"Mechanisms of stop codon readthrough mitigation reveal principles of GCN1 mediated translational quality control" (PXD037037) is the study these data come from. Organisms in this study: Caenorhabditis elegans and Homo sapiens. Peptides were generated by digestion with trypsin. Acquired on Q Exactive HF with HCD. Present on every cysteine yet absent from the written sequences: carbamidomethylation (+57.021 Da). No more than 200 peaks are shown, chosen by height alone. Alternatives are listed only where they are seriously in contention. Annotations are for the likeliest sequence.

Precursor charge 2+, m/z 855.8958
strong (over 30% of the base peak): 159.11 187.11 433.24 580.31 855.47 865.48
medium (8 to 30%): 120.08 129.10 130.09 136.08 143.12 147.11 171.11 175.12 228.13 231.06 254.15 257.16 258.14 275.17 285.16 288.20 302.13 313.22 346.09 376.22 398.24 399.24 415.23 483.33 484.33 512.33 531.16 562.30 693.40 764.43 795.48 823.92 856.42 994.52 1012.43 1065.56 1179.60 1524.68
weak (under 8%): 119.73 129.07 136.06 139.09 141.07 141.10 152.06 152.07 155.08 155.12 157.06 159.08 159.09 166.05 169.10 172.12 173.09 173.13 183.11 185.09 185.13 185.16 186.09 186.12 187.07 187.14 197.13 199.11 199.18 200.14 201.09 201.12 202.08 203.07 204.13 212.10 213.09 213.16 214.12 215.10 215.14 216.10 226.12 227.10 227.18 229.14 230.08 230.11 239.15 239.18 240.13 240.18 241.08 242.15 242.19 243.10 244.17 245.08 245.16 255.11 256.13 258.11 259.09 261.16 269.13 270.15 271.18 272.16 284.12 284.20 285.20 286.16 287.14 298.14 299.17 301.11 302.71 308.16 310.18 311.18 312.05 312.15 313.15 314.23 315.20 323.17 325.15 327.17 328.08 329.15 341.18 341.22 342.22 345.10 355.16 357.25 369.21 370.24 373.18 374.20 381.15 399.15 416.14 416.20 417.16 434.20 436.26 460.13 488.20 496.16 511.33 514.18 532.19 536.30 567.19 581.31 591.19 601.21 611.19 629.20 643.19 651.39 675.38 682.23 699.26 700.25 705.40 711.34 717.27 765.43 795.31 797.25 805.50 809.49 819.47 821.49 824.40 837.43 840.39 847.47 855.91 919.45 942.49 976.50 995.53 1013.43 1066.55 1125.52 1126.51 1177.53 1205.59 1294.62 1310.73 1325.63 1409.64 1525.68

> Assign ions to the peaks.
159.11,a2
580.31,y5
433.24,y4
187.11,b2
865.48,y8
994.52,y9
129.10,y1-18
147.11,y1
693.40,y6
1065.56,y10
764.43,y7
376.22,y3
415.23,y4-18
258.14,y2-17
120.08,Imm-F
130.09,y1-17
257.16,y2-18
562.30,y5-18
231.06,DD internal
302.13,b3
1179.60,y11
275.17,y2
346.09,DDD internal
1524.68,y14
230.08,DN internal
532.19,b5
1294.62,y12
186.09,NA internal
976.50,y9-18
581.31,y5 iso1
169.10,b2-18
460.13,DDDN internal
284.12,b3-18
203.07,DD-28 internal
765.43,y7 iso1
185.13,AI internal
202.08,DN-28 internal
230.11,TQ internal
417.16,b4
1066.55,y10 iso1
699.26,b7-18
629.20,b6-17
201.09,AE internal
399.15,b4-18
215.10,VD internal
675.38,y6-18
717.27,b7
514.18,b5-18
155.08,TA-18 internal
261.16,IF internal
847.47,y8-18
287.14,GTQ internal
159.08,GT internal
345.10,DDN internal
173.09,TA internal
434.20,FGTQ internal
1525.68,y14 iso1
700.25,b7-17
269.13,GTQ-18 internal
141.07,GT-18 internal
416.14,DDNA internal
995.53,y9 iso1
301.11,DNA internal
212.10,TQ-18 internal

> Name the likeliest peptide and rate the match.
SVDDDNAETAIFGTQK - 0.99

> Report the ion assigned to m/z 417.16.
The ion b4 gives the peak at m/z 417.16; it corresponds to the first 4 residues (SVDD), charge 1+.

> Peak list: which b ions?
b2, b3, b4, b5 and b7.

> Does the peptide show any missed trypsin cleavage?
Missed sites: 0.